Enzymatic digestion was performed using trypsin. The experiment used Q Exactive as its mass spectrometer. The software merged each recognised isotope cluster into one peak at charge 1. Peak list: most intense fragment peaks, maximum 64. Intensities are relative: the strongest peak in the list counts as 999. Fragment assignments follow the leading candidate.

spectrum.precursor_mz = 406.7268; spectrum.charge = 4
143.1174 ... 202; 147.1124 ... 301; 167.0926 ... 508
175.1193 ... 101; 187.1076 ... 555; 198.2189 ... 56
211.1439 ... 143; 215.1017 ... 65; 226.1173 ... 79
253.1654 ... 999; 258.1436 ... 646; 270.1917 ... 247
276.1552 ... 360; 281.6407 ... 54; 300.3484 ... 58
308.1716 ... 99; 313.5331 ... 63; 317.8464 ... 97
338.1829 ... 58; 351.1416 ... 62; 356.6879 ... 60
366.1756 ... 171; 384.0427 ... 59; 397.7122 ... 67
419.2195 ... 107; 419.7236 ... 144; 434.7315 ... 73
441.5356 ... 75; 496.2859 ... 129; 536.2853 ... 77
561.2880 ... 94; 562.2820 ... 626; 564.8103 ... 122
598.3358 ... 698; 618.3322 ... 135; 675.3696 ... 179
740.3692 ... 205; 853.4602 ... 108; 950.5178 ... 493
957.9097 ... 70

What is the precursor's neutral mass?
The calculation (m/z − 1.00728) × 4 returns 1622.878 Da.

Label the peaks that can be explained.
147.1124 = y1; 276.1552 = y2; 561.2880 = y5; 434.7315 = y7++; 564.8103 = y9++; 270.1917 = b2; 496.2859 = b4; 950.5178 = b7; 258.1436 = y2-H2O; 253.1654 = b2-NH3; 175.1193 = b3-H2O++; 308.1716 = internal-IH[Carbamidomethyl]

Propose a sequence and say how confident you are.
IRPEFIH[Carbamidomethyl]LVADEK
ID confidence: strong
Other candidates: none found

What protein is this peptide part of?
Acetyl-CoA carboxylase (pod-2, H2L0M0), residues 1964 to 1976.

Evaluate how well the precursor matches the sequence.
Calculated m/z: 406.7268; error: 0.0 ppm.

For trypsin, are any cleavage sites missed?
No missed cleavages.